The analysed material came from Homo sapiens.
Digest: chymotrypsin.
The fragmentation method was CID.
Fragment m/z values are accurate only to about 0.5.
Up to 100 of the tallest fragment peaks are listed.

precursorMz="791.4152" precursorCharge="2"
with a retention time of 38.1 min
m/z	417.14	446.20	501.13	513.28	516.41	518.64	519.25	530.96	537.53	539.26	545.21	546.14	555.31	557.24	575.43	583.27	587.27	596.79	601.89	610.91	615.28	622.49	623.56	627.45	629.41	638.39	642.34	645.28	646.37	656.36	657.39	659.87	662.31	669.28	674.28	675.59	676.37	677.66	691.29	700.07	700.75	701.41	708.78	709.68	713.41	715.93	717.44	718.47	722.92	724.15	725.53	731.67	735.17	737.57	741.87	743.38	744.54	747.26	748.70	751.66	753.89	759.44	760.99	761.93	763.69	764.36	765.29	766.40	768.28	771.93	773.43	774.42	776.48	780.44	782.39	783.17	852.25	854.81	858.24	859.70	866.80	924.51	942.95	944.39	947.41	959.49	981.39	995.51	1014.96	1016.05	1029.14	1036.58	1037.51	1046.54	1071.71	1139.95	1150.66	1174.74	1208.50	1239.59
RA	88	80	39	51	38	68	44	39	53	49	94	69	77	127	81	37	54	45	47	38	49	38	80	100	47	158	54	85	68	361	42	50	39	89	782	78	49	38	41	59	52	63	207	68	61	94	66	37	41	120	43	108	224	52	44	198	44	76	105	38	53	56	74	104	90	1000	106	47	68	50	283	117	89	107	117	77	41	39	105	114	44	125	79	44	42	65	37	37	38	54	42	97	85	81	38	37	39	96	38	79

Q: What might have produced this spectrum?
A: SRVTISVDTSKNQF (98%)

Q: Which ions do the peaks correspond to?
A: y6+ at 724.15 | y11+ at 1239.59 | b5+ at 557.24 | b7+ at 743.38 | b8+ at 858.24 | b9+ at 959.49 | b10+ at 1046.54 | b11+ at 1174.74 | b5-H2O+ at 539.26 | b6-NH3+ at 627.45 | parent-H2O++ at 782.39 | b7+ isotope at 744.54

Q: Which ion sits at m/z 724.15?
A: The ion observed at m/z 724.15 is y6+. It represents the last 6 residues (TSKNQF), charge 1+.

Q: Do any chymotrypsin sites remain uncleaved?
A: None.

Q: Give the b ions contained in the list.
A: b5, b7, b8, b9, b10 and b11.

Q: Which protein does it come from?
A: Immunoglobulin heavy variable 4-34 (IGHV4-34, P06331), residues 91 to 104 (other genes whose proteins hold it: 5).